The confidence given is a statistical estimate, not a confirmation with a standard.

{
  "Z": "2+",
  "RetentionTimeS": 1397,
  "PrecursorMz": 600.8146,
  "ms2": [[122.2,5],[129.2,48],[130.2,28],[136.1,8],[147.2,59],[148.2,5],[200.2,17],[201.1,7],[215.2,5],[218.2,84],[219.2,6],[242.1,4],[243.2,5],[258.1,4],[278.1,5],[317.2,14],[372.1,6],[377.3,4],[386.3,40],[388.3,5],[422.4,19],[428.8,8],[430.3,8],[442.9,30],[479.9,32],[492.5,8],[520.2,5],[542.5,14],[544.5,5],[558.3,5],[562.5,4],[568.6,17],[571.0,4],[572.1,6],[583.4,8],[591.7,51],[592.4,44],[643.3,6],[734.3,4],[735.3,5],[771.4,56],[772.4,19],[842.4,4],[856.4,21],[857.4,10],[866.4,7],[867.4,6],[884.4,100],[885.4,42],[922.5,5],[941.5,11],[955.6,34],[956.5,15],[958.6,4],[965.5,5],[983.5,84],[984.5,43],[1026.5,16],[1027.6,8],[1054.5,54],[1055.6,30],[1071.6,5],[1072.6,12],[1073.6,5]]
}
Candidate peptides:
- (ac)-AEDREQLVAK (0.80)
Identified fragments: y1-H2O 129.2, y1 147.2, y2-H2O 200.2, a2 215.2, y2 218.2, b2 243.2, y3 317.2, b6++ 386.3, y7++ 422.4, y4 430.3, b7++ 442.9, y8++ 479.9, y9++ 544.5, y5 558.3, parent-H2O++ 591.7, b5 643.3, b6 771.4, b6 M+1 772.4, a7 856.4, b7-H2O 866.4, b7 884.4, b7 M+1 885.4, y8-NH3 941.5, y8 958.6, b8-H2O 965.5, b8 983.5, b8 M+1 984.5, a9 1026.5, b9 1054.5, b9 M+1 1055.6

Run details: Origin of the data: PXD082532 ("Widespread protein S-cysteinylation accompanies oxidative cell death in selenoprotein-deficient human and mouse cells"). Species in the dataset: Homo sapiens and Mus musculus. The sample: extract: in-gel tryptic digest. Digestion: trypsin. Instrument: Orbitrap Fusion Lumos (fragmentation by HCD). The fragment scans are low resolution (about ±0.5 m/z).